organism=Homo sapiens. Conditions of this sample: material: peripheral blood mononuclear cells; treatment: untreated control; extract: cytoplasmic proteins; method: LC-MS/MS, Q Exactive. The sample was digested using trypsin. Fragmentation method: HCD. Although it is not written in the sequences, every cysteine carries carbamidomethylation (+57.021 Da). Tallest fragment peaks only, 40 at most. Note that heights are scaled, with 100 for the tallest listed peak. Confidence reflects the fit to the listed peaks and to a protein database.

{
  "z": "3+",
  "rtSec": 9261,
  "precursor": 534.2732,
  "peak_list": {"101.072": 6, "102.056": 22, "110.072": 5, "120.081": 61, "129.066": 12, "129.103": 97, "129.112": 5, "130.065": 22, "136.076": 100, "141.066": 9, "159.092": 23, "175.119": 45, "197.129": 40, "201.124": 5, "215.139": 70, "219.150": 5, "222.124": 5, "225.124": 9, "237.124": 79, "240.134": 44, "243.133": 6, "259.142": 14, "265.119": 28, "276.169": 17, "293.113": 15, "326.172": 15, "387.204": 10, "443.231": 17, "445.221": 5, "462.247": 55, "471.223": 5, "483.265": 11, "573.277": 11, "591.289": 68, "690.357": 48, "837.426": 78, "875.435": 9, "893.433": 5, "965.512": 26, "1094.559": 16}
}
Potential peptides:
  ELTYEKFVEWTR, probability 0.99
Calculated monoisotopic mass: 1599.7933 Da
Error: +2.8 ppm
What each peak is: a1 102.056 | F immonium 120.081 | R immonium 129.112 | Y immonium 136.076 | W immonium 159.092 | y1 175.119 | a2 215.139 | b2-H2O 225.124 | internal TY-CO 237.124 | b2 243.133 | y2-NH3 259.142 | internal TY 265.119 | y2 276.169 | internal YE 293.113 | b3-H2O 326.172 | y3-NH3 445.221 | y3 462.247 | y7^2+ 483.265 | y4-H2O 573.277 | y4 591.289 | y5 690.357 | y6 837.426 | b7-H2O 893.433 | y7 965.512 | y8 1094.559